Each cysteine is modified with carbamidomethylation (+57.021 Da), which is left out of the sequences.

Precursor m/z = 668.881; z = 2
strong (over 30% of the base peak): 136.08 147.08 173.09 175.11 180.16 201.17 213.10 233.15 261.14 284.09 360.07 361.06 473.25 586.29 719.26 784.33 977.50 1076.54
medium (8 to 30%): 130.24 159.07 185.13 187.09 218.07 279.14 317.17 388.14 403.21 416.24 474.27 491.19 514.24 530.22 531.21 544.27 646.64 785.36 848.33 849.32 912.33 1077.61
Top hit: LM(ox)VDYLIGVVAK
Reliability: 0.99
Formula: C62H105N13O17S | Monoisotopic mass: 1335.7472 Da | Taxon: Trichodesmium erythraeum | Precursor neutral mass: 1335.747 Da | Order not fixed by the main ion series: L1-M2, D4-L6
Peaks accounted for:
136.08 → Imm-Y
147.08 → y1+
218.07 → y2+
233.15 → a2+
261.14 → b2+
317.17 → y3+
360.07 → b3+
416.24 → y4+
473.25 → y5+
586.29 → y6+
977.50 → y9+
1076.54 → y10+
1077.61 → y10+ 13C

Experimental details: Organism: Trichodesmium erythraeum IMS101. Trichodesmium erythraeum IMS101 was grown under replete, iron-limited, phosphorus-limited and Fe/P co-limited conditions. Cell lines had been selected under 380 or 750 ppm CO2 for about 7 years. The study compares label-free proteomes across nutrient and CO2 treatments with three biological replicates each. Experimental condition: strain: IMS101. The enzyme used for digestion was trypsin. Data were collected on Orbitrap Fusion. MS2 resolution: low (0.5 m/z tolerance).